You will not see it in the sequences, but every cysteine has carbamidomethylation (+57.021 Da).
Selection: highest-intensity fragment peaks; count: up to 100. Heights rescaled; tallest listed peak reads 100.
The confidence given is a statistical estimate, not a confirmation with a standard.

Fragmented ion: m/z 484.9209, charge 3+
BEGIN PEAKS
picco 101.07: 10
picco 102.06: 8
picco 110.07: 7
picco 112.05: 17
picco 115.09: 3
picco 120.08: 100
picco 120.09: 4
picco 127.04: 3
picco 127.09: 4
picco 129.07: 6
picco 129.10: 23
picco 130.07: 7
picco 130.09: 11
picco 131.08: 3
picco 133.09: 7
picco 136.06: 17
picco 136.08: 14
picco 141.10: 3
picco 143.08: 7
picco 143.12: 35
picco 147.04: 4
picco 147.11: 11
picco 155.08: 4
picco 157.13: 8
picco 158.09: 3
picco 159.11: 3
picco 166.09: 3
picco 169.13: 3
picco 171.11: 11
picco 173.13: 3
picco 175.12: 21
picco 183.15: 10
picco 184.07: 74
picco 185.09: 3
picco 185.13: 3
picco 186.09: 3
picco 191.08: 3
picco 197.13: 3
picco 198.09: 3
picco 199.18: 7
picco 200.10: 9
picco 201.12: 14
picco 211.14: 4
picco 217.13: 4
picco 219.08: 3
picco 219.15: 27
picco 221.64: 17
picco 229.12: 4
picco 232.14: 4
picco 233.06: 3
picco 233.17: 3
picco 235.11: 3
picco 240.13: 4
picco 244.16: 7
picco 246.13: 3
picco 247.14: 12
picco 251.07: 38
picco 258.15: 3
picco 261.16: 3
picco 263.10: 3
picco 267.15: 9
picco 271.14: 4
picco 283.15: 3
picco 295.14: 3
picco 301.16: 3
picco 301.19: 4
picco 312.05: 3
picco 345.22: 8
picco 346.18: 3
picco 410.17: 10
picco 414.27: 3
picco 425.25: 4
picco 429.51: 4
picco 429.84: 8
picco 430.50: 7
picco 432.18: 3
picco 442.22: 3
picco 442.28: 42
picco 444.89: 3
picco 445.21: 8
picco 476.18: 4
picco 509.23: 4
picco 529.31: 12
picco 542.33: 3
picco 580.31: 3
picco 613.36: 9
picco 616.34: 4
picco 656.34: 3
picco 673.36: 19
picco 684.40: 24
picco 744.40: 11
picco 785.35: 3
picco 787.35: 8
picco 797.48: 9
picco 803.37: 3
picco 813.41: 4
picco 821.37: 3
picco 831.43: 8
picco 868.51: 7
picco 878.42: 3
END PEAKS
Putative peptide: VFFDISAGSSPLGR, probability 99%
PTMs: none; Calculated monoisotopic mass: 1451.7409 Da; Precursor mass error: -0.0 ppm; Matched intensity: 33%; Bonds covered: 11 of 13; Protein match: Peptidyl-prolyl cis-trans isomerase (D9Q98_005891, A0A9D4TWN5); Residues: 6-19; Protein's organism: Chlorella vulgaris; Observed mass: 1451.741 Da
Fragment ions:
120.08: imm. F
158.09: y1-NH3
175.12: y1
219.15: a2
221.64: y4++
232.14: y2
247.14: b2
345.22: y3
410.17: internal FFD
425.25: y4-NH3
442.28: y4
509.23: b4
529.31: y5
616.34: y6
673.36: y7
744.40: y8
831.43: y9

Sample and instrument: Species of origin: Chlorella vulgaris. Sample conditions: material: whole cells; treatment: spark discharge; extract: pellet; time: directly processed. The peptides come from proteins digested with trypsin. The instrument was Q Exactive, and the fragmentation method was HCD.